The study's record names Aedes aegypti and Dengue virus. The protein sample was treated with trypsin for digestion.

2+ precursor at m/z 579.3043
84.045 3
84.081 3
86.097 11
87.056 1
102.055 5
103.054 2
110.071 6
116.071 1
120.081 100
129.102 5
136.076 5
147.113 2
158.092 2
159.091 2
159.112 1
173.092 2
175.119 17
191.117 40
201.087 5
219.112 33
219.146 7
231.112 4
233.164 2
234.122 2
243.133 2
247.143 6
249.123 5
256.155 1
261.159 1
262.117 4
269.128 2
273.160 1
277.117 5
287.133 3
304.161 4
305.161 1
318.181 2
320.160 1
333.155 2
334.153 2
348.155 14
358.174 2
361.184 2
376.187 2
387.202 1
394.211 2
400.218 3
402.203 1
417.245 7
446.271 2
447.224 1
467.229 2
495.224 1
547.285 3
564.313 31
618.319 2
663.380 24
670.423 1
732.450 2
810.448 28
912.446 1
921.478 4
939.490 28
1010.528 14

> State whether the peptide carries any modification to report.
No reportable modification.

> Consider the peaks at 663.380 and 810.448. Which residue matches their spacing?
They sit 147.068 apart, and that matches phenylalanine (F) (residue mass 147.068).

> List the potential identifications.
FAEFVFLER
Confidence: secure

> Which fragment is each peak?
immonium E-H2O (84.045), immonium L/I (86.097), immonium E (102.055), immonium F (120.081), y1-NH3 (158.092), internal AE-CO (173.092), y1 (175.119), a2 (191.117), internal AE (201.087), b2 (219.112), internal FL-CO (233.164), internal LE (243.133), internal FV (247.143), internal EF-CO (249.123), internal FL (261.159), internal EF (277.117), y2-NH3 (287.133), y2 (304.161), a3 (320.160), b3 (348.155), internal EFV-H2O (358.174), internal EFV (376.187), internal FVF (394.211), y3-NH3 (400.218), y3 (417.245), internal AEFV (447.224), a4 (467.229), b4 (495.224), y4-NH3 (547.285), y4 (564.313), y5 (663.380), y6 (810.448), y7-H2O (921.478), y7 (939.490), y8 (1010.528)